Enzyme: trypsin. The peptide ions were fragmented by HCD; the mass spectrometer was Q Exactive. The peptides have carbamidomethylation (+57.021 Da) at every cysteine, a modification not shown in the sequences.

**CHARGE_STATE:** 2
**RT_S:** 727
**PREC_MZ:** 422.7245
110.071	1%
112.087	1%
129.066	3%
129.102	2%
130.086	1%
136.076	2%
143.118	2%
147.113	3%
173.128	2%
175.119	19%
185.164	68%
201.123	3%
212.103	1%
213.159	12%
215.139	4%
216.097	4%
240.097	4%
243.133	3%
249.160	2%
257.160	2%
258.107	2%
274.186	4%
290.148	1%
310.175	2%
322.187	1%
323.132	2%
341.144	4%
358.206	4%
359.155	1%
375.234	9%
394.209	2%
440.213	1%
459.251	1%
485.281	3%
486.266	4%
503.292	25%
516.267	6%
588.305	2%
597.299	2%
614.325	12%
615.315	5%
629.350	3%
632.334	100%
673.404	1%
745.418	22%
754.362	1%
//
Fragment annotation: y1 at 175.12, y2 at 322.19, y4 at 516.27, y5 at 629.35, b2 at 216.10, Imm-H at 110.07, Imm-R-NH3 at 112.09
Possible peptides: {"TNIGHFR": "80%"}
Observed mass: 843.434 Da